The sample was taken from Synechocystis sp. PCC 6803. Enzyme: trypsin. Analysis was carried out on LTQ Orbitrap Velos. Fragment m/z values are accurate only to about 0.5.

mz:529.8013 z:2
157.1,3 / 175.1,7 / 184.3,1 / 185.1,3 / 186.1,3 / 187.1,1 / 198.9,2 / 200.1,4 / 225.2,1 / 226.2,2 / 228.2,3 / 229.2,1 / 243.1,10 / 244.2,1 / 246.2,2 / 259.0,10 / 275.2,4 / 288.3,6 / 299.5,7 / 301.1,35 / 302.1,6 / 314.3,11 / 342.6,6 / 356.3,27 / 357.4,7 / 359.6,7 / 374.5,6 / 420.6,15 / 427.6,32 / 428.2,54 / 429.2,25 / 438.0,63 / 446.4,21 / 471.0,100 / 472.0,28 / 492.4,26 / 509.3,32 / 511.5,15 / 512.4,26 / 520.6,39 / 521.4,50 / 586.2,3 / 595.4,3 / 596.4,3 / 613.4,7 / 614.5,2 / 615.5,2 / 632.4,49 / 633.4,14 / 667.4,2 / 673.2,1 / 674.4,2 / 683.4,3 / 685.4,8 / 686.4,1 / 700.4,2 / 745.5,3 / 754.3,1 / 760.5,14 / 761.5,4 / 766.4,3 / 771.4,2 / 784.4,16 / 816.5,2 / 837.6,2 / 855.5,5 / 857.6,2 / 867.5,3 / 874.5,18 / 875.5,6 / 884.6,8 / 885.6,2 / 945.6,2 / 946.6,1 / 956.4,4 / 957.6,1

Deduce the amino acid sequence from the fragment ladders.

Since the precursor at m/z 529.8013 has charge 2+, its neutral mass is 1057.588 Da.

y ladder, starting at 19.018 for water plus a proton, read from the C-terminus:
y1 175.1: +156.1 = R
y2 288.3: +113.2 = L/I
y4 446.4: +158.1 = a mass that would fit A + S, or G + T
y 632.4: +186.0 = a mass that would fit W, or A + D, or E + G, or S + V
y 760.5: +128.1 = K/Q
y 874.5: +114.0 = N
y 945.6: +71.1 = A
How far from the last y ion to MH+? 113.0 = L/I

Take a proton (1.007) as the start and read the b series from the N-terminus:
b2 185.1: +184.1 = a mass that would fit A + L/I, or P + S
b 613.4: +428.3 = a stretch of undetermined residues
b 700.4: +87.0 = S
b 771.4: +71.0 = A
b 884.6: +113.2 = L/I
How far from the last b ion to MH+ minus water? 156.0 = R

Sequence with mass gaps: LAN(K/Q)[186.0]SALR. I and L are not distinguished.

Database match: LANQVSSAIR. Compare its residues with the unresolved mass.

186.0 = VS (calculated 186.100)
Whole peptide: calculated 1057.588 Da, measured 1057.588.

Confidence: confident, 99%
Fragment annotation: y(1) (175.1), b(2) (185.1), y(2) (288.3), y(8)++ (438.0), y(4) (446.4), b(5)-NH3 (509.3), parent-H2O++ (520.6), b(6)-H2O (595.4), b(6)-NH3 (596.4), b(6) (613.4), y(6) (632.4), y(6) 13C (633.4), b(7)-NH3 (683.4), b(7) (700.4), y(7) (760.5), y(7) 13C (761.5), b(8) (771.4), y(8)-NH3 (857.6), b(9)-NH3 (867.5), y(8) (874.5), y(8) 13C (875.5), b(9) (884.6), b(9) 13C (885.6), y(9) (945.6), y(9) 13C (946.6)